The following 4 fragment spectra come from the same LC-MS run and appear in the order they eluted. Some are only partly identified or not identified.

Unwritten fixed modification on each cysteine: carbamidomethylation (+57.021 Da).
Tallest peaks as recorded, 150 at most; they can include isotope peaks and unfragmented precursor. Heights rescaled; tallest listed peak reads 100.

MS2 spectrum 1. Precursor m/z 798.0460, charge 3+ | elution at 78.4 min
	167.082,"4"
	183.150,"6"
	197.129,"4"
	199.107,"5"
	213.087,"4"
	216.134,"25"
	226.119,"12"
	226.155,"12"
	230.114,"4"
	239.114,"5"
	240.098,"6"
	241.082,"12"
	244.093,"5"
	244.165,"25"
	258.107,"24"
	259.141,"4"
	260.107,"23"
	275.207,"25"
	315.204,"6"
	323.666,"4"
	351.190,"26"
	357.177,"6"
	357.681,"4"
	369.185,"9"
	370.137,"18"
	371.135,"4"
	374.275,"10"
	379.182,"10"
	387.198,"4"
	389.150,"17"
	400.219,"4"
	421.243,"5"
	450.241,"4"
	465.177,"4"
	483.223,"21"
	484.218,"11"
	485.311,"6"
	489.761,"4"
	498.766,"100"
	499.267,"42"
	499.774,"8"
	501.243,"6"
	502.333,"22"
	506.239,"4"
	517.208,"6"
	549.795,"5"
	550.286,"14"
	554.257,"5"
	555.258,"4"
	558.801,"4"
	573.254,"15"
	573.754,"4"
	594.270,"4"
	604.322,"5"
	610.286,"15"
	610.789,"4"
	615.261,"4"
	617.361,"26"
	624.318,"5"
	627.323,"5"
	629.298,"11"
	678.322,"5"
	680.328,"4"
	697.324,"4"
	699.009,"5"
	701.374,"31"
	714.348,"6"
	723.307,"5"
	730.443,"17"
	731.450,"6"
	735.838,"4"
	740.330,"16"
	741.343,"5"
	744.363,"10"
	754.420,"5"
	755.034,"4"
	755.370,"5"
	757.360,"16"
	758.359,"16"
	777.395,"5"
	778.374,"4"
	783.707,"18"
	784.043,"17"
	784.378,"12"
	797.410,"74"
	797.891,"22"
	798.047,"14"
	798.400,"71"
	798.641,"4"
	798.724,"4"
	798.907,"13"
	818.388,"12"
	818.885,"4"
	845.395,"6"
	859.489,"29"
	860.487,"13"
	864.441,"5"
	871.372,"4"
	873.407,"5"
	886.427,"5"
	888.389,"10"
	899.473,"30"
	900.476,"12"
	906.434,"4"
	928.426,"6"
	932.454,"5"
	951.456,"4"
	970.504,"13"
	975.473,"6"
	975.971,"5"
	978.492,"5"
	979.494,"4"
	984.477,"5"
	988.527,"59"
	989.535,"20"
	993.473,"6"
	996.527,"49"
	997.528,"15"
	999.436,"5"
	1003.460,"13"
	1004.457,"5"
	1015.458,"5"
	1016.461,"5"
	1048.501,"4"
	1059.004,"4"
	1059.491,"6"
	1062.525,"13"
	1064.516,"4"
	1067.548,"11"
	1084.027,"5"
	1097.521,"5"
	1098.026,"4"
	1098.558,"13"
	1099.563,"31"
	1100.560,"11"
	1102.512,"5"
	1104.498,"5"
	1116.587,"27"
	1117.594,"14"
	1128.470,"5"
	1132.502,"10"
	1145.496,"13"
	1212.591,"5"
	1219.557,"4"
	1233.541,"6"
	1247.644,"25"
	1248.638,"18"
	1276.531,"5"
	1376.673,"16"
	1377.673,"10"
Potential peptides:
1. [+43.0058]-SKQNQQMQEMQEELDQVKK [0.45]
Annotation:
  230.114 internal QE-CO
  240.098 internal QE-H2O
  244.093 internal DQ
  258.107 internal QE
  259.141 b2
  260.107 internal QM
  275.207 y2
  357.177 internal LDQ
  369.185 b3-H2O
  371.135 internal MQE-H2O
  374.275 y3
  379.182 b6²⁺
  387.198 b3
  389.150 internal MQE
  421.243 y7-H2O²⁺
  483.223 b4-H2O
  484.218 b4-NH3
  485.311 y4-NH3
  501.243 b4
  502.333 y4
  517.208 internal QMQE
  549.795 y9-H2O²⁺
  550.286 y9-NH3²⁺
  558.801 y9²⁺
  573.254 b9²⁺
  573.754 b9²⁺+i
  617.361 y5
  624.318 y10²⁺
  629.298 b5
  680.328 y11-NH3²⁺
  730.443 y6
  731.450 y6+i
  740.330 b6-NH3
  744.363 y12-NH3²⁺
  757.360 b6
  758.359 b6+i
  798.047 p³⁺
  818.388 y13²⁺
  818.885 y13²⁺+i
  859.489 y7
  860.487 y7+i
  871.372 b7-NH3
  873.407 y14-H2O²⁺
  888.389 b7
  988.527 y8
  989.535 y8+i
  999.436 b8-NH3
  1003.460 y16²⁺
  1016.461 b8
  1099.563 y9-NH3
  1100.560 y9-NH3+i
  1116.587 y9
  1117.594 y9+i
  1128.470 b9-NH3
  1145.496 b9
  1276.531 b10
  1376.673 y11
  1377.673 y11+i

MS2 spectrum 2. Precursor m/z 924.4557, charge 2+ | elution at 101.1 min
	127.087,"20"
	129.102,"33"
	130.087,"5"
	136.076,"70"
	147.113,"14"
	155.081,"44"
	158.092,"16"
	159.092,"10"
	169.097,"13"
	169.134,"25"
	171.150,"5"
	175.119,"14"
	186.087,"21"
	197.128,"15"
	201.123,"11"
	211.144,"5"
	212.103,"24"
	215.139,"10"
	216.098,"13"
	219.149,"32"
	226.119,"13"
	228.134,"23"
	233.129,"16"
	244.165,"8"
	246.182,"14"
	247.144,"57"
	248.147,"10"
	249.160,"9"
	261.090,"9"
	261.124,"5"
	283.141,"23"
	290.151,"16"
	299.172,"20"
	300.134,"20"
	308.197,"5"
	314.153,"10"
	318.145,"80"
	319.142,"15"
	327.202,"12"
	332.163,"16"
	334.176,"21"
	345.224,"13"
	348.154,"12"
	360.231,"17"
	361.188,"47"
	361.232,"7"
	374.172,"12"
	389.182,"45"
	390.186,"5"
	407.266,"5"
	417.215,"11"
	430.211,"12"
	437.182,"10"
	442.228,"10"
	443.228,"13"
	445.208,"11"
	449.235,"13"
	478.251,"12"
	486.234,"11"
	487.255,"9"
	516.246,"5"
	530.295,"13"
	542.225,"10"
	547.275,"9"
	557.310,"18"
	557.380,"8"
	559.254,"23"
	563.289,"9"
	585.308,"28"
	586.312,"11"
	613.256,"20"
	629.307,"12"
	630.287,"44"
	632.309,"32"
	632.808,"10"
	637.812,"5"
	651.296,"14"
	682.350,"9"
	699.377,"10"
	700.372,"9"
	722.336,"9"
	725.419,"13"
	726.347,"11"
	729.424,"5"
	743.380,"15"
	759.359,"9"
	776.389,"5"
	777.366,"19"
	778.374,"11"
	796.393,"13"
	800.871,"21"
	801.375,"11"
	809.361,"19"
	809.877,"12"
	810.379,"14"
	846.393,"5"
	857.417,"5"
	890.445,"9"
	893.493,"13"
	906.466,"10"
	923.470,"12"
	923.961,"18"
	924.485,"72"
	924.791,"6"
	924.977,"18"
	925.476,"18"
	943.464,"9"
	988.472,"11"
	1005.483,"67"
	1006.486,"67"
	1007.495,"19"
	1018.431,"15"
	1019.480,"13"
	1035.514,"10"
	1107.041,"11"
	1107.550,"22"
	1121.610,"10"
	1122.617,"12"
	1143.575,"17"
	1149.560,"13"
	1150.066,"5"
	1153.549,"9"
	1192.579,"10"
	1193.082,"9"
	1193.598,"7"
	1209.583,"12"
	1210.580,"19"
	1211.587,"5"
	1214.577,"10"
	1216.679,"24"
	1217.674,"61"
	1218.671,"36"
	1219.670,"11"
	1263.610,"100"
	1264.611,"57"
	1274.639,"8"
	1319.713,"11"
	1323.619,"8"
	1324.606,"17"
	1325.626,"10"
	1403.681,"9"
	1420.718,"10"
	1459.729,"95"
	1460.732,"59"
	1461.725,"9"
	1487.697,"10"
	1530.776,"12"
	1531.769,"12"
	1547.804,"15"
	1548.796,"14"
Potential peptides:
1. FVLYN[+0.9840]GFPVSASDTSNK selected as M+1 [0.85]
Annotation:
  129.102 y1-H2O
  130.087 y1-NH3
  136.076 immonium Y
  147.113 y1
  219.149 a2
  247.144 b2
  248.147 b2+i
  360.231 b3
  361.232 b3+i
  449.235 y4
  651.296 y6
  722.336 y7
  800.871 y15²⁺
  801.375 y15²⁺+i
  809.361 y8
  988.472 y10-NH3
  1005.483 y10
  1006.486 y10+i
  1007.495 y10+2i
  1107.550 b10-H2O
  1209.583 y12
  1210.580 y12+i
  1211.587 y12+2i
  1324.606 y13

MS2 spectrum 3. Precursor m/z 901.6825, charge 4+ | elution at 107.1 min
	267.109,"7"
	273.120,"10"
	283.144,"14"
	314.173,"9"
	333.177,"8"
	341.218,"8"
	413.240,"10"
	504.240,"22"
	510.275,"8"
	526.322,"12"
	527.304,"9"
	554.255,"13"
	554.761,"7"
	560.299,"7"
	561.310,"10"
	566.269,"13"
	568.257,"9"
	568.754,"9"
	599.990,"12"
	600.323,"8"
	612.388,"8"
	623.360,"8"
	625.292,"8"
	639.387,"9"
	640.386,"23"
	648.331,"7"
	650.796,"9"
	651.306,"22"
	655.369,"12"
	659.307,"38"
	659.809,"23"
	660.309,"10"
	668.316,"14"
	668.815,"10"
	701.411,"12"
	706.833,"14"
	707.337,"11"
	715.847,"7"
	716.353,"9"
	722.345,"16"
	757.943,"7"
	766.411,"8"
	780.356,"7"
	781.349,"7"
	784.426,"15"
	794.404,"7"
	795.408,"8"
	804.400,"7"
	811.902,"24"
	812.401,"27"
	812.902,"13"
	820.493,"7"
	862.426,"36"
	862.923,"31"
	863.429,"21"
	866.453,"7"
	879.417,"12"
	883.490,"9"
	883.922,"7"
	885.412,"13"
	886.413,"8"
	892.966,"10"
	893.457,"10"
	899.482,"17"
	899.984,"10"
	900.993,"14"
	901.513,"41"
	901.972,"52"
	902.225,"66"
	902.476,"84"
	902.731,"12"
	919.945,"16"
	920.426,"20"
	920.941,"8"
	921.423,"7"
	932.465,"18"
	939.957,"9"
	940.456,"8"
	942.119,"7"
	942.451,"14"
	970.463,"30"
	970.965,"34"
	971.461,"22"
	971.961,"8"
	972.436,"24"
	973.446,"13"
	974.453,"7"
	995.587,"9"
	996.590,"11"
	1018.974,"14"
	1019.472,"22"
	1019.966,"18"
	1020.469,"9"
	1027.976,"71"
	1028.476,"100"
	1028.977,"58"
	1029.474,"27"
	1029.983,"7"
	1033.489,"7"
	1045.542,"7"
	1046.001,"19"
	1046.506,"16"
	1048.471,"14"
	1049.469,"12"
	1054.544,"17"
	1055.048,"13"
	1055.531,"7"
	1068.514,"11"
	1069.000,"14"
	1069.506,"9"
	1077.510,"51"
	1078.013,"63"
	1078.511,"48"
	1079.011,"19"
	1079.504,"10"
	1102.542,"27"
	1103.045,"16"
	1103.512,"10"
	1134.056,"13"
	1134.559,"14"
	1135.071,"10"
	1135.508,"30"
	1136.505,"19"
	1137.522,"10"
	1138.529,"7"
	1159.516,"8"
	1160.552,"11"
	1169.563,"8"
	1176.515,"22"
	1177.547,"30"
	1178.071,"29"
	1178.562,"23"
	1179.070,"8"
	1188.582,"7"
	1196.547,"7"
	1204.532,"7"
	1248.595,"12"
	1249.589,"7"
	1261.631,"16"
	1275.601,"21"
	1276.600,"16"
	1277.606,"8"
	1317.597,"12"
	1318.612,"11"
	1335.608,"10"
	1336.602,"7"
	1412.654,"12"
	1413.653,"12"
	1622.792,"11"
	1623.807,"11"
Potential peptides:
1. SQGAQEKGDAYLSLVDTDTPLHVQYYAFGNGEK selected as M+2 [0.99]
Annotation:
  273.120 b3
  333.177 y3
  504.240 y5
  568.257 b11²⁺
  568.754 b11²⁺+i
  651.306 y6
  659.307 b13-H2O²⁺
  659.809 b13-H2O²⁺+i
  660.309 b13-H2O²⁺+2i
  668.316 b13²⁺
  668.815 b13²⁺+i
  706.833 y12²⁺
  707.337 y12²⁺+i
  715.847 b14-H2O²⁺
  716.353 b14-NH3²⁺
  722.345 y7
  811.902 y14²⁺
  812.401 y14²⁺+i
  812.902 y14²⁺+2i
  862.426 y15²⁺
  862.923 y15²⁺+i
  863.429 y15²⁺+2i
  885.412 y8
  886.413 y8+i
  919.945 y16²⁺
  970.463 y17²⁺
  970.965 y17²⁺+i
  971.461 y17²⁺+2i
  971.961 y17²⁺+3i
  972.436 b10
  973.446 b10+i
  974.453 b10+2i
  1018.974 y18-H2O²⁺
  1019.472 y18-NH3²⁺
  1019.966 y18-NH3²⁺+i
  1020.469 y18-NH3²⁺+2i
  1027.976 y18²⁺
  1028.476 y18²⁺+i
  1028.977 y18²⁺+2i
  1029.474 y18²⁺+3i
  1033.489 b28³⁺
  1048.471 y9
  1049.469 y9+i
  1068.514 y19-H2O²⁺
  1069.000 y19-NH3²⁺
  1069.506 y19-NH3²⁺+i
  1077.510 y19²⁺
  1078.013 y19²⁺+i
  1078.511 y19²⁺+2i
  1079.011 y19²⁺+3i
  1134.056 y20²⁺
  1134.559 y20²⁺+i
  1135.071 y20²⁺+2i
  1135.508 b11
  1136.505 b11+i
  1159.516 y10-NH3
  1176.515 y10
  1248.595 b12
  1249.589 b12+i
  1275.601 y11
  1276.600 y11+i
  1277.606 y11+2i
  1317.597 b13-H2O
  1318.612 b13-H2O+i
  1335.608 b13
  1336.602 b13+i
  1412.654 y12
  1413.653 y12+i
  1622.792 y14
  1623.807 y14+i

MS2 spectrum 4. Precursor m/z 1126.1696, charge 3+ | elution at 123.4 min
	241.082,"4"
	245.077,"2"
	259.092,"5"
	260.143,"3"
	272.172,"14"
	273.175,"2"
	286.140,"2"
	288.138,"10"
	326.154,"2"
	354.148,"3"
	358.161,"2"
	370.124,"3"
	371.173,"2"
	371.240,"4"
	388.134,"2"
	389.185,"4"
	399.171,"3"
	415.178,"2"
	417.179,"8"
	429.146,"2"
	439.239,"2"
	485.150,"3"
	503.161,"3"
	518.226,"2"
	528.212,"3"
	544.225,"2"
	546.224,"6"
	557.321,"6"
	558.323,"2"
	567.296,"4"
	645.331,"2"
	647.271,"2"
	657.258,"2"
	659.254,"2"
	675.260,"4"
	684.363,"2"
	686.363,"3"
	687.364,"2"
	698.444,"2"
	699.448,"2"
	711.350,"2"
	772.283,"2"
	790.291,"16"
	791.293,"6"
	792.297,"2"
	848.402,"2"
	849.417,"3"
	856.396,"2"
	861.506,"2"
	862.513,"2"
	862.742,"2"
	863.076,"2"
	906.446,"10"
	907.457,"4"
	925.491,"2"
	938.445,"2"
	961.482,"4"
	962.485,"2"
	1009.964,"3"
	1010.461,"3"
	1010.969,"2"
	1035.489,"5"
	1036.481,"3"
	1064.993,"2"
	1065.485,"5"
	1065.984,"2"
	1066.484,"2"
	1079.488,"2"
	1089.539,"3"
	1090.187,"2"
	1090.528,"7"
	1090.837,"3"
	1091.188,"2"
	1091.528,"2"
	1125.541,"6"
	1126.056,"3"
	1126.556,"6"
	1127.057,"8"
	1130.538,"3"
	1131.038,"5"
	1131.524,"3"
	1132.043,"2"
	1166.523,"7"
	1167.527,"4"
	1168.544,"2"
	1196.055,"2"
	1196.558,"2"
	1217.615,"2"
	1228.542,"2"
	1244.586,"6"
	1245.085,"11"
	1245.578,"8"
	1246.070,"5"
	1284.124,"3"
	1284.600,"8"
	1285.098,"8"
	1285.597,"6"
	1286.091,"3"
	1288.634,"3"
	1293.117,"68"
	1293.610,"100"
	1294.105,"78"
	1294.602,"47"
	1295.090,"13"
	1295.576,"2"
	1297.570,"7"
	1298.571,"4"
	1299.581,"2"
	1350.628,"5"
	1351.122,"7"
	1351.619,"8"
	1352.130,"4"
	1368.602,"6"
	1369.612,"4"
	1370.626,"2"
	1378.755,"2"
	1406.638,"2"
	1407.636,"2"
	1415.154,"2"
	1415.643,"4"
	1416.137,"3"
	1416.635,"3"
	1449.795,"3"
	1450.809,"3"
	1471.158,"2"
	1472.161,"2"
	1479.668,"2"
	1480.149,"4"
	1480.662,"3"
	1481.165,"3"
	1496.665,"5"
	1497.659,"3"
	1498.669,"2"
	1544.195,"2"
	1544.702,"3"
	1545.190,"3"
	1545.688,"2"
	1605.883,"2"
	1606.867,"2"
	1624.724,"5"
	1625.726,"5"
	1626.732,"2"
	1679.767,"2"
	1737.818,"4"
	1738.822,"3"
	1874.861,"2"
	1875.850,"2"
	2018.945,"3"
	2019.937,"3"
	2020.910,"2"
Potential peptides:
1. MGVEEEDPPMLQGSHLQQAMMEGYEWVPR selected as M+2 [0.99]
Annotation:
  241.082 internal EE-H2O
  245.077 internal ED
  259.092 internal EE
  260.143 a3
  272.172 y2
  273.175 y2+i
  286.140 internal GVE
  288.138 b3
  326.154 internal PPM
  358.161 internal VEE
  370.124 internal EEE-H2O
  371.240 y3
  388.134 internal EEE
  389.185 a4
  399.171 b4-H2O
  417.179 b4
  439.239 internal PPML
  503.161 internal EEED
  518.226 a5
  528.212 b5-H2O
  546.224 b5
  557.321 y4
  558.323 y4+i
  567.296 internal PPMLQ
  647.271 a6
  657.258 b6-H2O
  675.260 b6
  686.363 y5
  687.364 y5+i
  772.283 b7-H2O
  790.291 b7
  791.293 b7+i
  792.297 b7+2i
  849.417 y6
  906.446 y7
  907.457 y7+i
  1009.964 y17²⁺
  1010.461 y17²⁺+i
  1010.969 y17²⁺+2i
  1035.489 y8
  1064.993 y18-H2O²⁺
  1065.485 y18-NH3²⁺
  1065.984 y18-NH3²⁺+i
  1066.484 y18-NH3²⁺+2i
  1130.538 y19²⁺
  1131.038 y19²⁺+i
  1166.523 y9
  1167.527 y9+i
  1196.055 y20²⁺
  1196.558 y20²⁺+i
  1228.542 b11
  1244.586 y21²⁺
  1245.085 y21²⁺+i
  1245.578 y21²⁺+2i
  1246.070 y21²⁺+3i
  1284.124 y22-H2O²⁺
  1284.600 y22-NH3²⁺
  1285.098 y22-NH3²⁺+i
  1285.597 y22-NH3²⁺+2i
  1286.091 y22-NH3²⁺+3i
  1293.117 y22²⁺
  1293.610 y22²⁺+i
  1294.105 y22²⁺+2i
  1294.602 y22²⁺+3i
  1297.570 y10
  1298.571 y10+i
  1299.581 y10+2i
  1350.628 y23²⁺
  1351.122 y23²⁺+i
  1351.619 y23²⁺+2i
  1352.130 y23²⁺+3i
  1368.602 y11
  1369.612 y11+i
  1370.626 y11+2i
  1406.638 y24-NH3²⁺
  1415.154 y24²⁺
  1471.158 y25-NH3²⁺
  1479.668 y25²⁺
  1496.665 y12
  1497.659 y12+i
  1498.669 y12+2i
  1544.195 y26²⁺
  1544.702 y26²⁺+i
  1624.724 y13
  1625.726 y13+i
  1626.732 y13+2i
  1737.818 y14
  1738.822 y14+i
  1874.861 y15
  1875.850 y15+i
  2018.945 y17
  2019.937 y17+i

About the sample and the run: The sample material stems from Nematostella vectensis. The proteins had been digested by trypsin. The instrument in this experiment was Q Exactive; ions were fragmented by HCD.